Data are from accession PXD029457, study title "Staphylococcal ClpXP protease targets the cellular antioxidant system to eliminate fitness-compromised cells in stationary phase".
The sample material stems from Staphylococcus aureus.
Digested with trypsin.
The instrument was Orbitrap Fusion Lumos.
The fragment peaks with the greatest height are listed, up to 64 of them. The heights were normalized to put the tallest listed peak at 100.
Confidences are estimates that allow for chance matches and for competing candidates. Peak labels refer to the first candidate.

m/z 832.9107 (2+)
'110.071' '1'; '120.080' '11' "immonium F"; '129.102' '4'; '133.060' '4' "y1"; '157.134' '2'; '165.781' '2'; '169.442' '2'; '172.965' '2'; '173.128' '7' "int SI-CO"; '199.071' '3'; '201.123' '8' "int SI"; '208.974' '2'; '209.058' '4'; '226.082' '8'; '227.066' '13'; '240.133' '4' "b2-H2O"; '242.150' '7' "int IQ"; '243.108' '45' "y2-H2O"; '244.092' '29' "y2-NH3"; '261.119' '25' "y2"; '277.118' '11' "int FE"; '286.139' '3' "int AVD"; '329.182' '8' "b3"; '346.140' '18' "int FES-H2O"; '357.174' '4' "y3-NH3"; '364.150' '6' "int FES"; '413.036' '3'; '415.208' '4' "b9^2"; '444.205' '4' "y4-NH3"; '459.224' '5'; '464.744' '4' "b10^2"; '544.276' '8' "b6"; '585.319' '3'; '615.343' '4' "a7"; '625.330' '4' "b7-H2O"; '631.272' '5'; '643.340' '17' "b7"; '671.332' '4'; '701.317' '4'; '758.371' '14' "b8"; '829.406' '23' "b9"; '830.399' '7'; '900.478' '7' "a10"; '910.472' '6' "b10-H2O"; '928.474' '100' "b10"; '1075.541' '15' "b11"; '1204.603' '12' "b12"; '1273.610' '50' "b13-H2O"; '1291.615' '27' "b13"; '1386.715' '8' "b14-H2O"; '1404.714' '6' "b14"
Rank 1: KEAGSAVDAVFESIQN
Confidence: very strong, 99%
Mods: none; Intensity explained: 87%; Cleavages seen: 11 of 15; Order not shown by the fragments: K1-A3, G4-A6